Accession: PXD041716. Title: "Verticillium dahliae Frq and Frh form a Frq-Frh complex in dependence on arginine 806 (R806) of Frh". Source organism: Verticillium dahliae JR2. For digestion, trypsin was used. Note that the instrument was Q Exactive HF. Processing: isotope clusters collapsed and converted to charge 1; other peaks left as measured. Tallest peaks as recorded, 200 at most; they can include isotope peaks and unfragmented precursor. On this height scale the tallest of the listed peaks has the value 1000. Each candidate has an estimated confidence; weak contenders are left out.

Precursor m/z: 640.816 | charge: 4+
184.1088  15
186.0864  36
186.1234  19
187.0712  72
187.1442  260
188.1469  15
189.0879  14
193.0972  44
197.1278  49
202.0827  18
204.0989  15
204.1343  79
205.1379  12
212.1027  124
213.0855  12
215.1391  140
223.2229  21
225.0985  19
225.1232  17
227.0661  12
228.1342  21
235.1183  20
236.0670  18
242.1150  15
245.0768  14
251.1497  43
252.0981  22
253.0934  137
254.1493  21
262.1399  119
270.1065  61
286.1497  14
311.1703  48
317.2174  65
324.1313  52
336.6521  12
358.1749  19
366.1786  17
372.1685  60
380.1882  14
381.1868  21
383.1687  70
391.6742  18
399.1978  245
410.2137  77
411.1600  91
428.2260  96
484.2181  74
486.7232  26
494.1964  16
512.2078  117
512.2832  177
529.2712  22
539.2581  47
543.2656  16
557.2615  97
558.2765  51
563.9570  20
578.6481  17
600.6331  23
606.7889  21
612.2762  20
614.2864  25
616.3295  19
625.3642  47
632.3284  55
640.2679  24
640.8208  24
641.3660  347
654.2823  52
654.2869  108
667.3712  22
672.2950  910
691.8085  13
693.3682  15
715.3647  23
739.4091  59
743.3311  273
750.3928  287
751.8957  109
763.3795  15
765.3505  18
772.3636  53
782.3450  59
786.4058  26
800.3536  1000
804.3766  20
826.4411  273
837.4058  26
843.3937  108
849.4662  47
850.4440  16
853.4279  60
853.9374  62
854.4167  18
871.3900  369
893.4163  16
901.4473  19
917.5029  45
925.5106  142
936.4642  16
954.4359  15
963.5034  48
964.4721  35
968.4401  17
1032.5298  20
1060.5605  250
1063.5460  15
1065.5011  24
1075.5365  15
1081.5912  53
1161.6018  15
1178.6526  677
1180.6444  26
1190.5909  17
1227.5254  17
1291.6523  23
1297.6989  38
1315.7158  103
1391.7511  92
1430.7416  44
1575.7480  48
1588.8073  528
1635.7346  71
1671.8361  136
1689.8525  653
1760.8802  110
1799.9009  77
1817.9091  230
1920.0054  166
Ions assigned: 800.3536 = b8 | 672.2950 = b6 | 1178.6526 = y11 | 1689.8525 = y16 | 1588.8073 = y15 | 871.3900 = b9 | 743.3311 = b7 | 826.4411 = y7 | 399.1978 = y3 | 1817.9091 = y18 | 512.2832 = y4 | 925.5106 = y8 | 253.0934 = int(DH) | 1671.8361 = y16-H2O | 262.1399 = y2 | 1760.8802 = y17 | 843.3937 = a9 | 1315.7158 = y12 | 428.2260 = b4 | 411.1600 = int(SADH) | 410.2137 = b4-H2O | 1799.9009 = y18-H2O | 187.0712 = int(DA) | 1635.7346 = b17 | 372.1685 = b7^2 | 739.4091 = y6 | 782.3450 = b8-H2O | 1081.5912 = y10 | 654.2823 = b6-H2O | 324.1313 = int(ADH) | 539.2581 = b5-H2O | 625.3642 = y5 | 1430.7416 = y13 | 251.1497 = int(LH) | 1297.6989 = y12-H2O | 486.7232 = b10^2 | 228.1342 = int(NI) | 381.1868 = y3-H2O | 254.1493 = int(PGV) | 563.9570 = y16^3 | 235.1183 = int(HP) | 225.0985 = int(DH-CO) | 391.6742 = b8-H2O^2 | 202.0827 = int(SN) | 968.4401 = b20^2 | 366.1786 = int(LHD) | 1227.5254 = b13-H2O | 936.4642 = y19-NH3^2 | 954.4359 = b10-H2O | 286.1497 = b2 | 245.0768 = int(ED) | 189.0879 = int(TS) | 336.6521 = b6^2 | 227.0661 = int(ED-H2O)
Top candidate: ERAAEDAGATSADHPGVVSNILHDK
Certainty: very strong
PTMs: none
Elemental formula: C106H170N34O40
Theoretical neutral mass: 2559.2314 Da
Explained intensity: 66%
Protein match: nitric oxide dioxygenase (BJF96_g9975, A0A2J8EPV9)
Position in protein: 261-285
Taxon: Verticillium dahliae
Observed mass: 2559.235 Da
Order taken from the database: E1-R2, E5-D6, S11-A12, G16-V17, D24-K25